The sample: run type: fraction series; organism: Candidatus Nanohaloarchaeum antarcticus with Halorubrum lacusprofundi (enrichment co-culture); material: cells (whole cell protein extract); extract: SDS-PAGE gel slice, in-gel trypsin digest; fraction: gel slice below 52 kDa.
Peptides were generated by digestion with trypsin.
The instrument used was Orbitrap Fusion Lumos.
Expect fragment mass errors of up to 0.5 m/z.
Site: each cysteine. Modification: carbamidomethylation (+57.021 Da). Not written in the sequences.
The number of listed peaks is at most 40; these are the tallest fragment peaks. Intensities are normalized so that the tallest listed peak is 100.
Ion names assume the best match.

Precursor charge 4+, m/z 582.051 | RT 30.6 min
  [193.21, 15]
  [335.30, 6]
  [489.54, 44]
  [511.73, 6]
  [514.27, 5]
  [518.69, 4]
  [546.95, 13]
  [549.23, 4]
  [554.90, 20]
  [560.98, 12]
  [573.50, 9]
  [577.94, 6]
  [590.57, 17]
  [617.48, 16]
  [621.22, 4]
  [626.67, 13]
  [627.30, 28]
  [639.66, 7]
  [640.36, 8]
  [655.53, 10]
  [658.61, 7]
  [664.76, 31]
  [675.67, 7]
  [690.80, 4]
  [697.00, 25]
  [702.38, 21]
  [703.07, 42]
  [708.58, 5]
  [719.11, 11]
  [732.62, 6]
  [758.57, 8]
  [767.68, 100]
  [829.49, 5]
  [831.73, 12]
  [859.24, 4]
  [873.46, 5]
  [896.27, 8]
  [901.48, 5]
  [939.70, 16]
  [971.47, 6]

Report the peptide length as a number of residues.
Number of residues: 21.

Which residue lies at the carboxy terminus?
R, arginine.

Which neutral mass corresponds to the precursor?
First m/z − 1.00728, then × 4: 2324.175 Da.

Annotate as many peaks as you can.
* 489.54 = y8²⁺
* 546.95 = y9²⁺
* 590.57 = y10²⁺
* 675.67 = y12²⁺
* 719.11 = y13²⁺
* 767.68 = y14²⁺
* 831.73 = y15²⁺
* 554.90 = y15³⁺
* 896.27 = y16²⁺
* 664.76 = y18³⁺
* 702.38 = y19³⁺
* 335.30 = b3
* 617.48 = b12²⁺
* 758.57 = y14-H2O²⁺
* 193.21 = a2
* 626.67 = y17³⁺ or b17-H2O³⁺
* 939.70 = y17²⁺ or b17-H2O²⁺

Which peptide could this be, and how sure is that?
1) GYNLSEKPSAVSDYRIDALAR, probability 0.99